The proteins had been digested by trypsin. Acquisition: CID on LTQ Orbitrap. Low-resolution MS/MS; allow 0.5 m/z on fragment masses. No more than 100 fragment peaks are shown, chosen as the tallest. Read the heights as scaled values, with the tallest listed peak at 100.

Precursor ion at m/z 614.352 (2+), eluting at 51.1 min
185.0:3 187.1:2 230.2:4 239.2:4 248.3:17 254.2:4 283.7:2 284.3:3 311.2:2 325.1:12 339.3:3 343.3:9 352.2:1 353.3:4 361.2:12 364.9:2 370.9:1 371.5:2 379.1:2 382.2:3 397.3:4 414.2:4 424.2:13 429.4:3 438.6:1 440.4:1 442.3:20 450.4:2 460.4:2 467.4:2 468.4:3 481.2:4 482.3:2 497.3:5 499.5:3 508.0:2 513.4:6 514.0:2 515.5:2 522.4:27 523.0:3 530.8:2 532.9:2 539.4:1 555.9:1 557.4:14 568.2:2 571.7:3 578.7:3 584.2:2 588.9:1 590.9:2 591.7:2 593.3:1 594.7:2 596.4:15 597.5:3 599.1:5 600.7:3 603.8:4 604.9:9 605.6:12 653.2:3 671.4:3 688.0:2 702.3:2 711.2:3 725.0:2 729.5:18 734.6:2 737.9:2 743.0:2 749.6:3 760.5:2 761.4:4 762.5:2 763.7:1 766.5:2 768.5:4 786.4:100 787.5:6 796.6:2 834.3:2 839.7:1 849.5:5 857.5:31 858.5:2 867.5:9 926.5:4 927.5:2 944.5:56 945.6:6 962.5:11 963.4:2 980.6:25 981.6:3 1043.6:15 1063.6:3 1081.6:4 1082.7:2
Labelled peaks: y2-H2O at 230.2, y2 at 248.3, b3 at 284.3, a4 or y3-H2O at 343.3, b4-H2O at 353.3, y3 at 361.2, b5-H2O at 424.2, b5 at 442.3, b6-H2O at 481.2, b6-H2O M+1 at 482.3, y11 2+ at 522.4, y5 at 557.4, y6-H2O at 596.4, y6-H2O M+1 at 597.5, p-H2O 2+ at 605.6, b8 at 671.4, y7 at 729.5, y8 at 786.4, y8 M+1 at 787.5, b10-H2O at 849.5, y9 at 857.5, y9 M+1 at 858.5, b10 at 867.5, y10-H2O at 926.5, y10 at 944.5, y10 M+1 at 945.6, b11-H2O at 962.5, b11-H2O M+1 at 963.4, b11 at 980.6, b11 M+1 at 981.6, y11 at 1043.6, b12-H2O at 1063.6, b12 at 1081.6, b12 M+1 at 1082.7
Best hit: LAVSAGDGPVITK
Confidence: 0.99
Runners-up: none
Calculated mass: 1226.6871 Da | Cleavages seen: 9 of 12 | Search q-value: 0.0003 | Stretches of unproven order: L1-A2, D7-G8, P9-V10